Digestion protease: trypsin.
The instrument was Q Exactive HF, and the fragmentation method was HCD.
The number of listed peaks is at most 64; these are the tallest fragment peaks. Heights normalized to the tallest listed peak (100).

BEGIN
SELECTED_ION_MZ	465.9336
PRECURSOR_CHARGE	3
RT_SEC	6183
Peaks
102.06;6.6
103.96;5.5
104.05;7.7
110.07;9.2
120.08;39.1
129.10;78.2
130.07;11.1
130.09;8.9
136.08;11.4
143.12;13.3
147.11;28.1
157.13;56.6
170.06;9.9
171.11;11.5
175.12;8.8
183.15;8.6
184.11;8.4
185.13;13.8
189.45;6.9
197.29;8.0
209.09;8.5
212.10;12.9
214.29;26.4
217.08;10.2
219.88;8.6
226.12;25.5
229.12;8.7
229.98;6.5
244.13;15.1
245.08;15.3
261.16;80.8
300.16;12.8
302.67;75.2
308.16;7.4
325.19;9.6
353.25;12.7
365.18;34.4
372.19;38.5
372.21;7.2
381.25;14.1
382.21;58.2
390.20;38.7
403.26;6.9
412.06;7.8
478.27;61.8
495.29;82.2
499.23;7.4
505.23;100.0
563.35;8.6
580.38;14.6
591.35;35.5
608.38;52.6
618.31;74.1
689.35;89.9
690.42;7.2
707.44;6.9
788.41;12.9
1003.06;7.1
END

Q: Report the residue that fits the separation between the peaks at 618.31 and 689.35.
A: Spacing 71.04 -> alanine (A), residue mass 71.04.

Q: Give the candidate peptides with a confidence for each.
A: NPLGLIVALDENK (secure)

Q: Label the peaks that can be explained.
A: 102.06 = Imm-E, 129.10 = y1-H2O, 130.09 = y1-NH3, 143.12 = int. LG-CO, 147.11 = y1, 157.13 = int. AL-CO, 171.11 = int. LG, 184.11 = a2, 185.13 = int. AL, 212.10 = b2, 217.08 = int. DE-CO, 229.12 = int. LD, 244.13 = y2-NH3, 245.08 = int. DE, 261.16 = y2, 300.16 = int. ALD, 308.16 = b3-NH3, 325.19 = b3, 365.18 = b4-NH3, 372.19 = y3-H2O, 381.25 = int. PLGL, 382.21 = b4, 390.20 = y3, 478.27 = b5-NH3, 495.29 = b5, 505.23 = y4, 580.38 = a6, 591.35 = b6-NH3, 608.38 = b6, 618.31 = y5, 689.35 = y6, 690.42 = b7-NH3, 707.44 = b7, 788.41 = y7

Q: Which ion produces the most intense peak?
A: The peak at m/z 505.23 is the ion y4, which here means the last 4 residues (DENK), charge 1+.

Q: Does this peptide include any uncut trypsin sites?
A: No.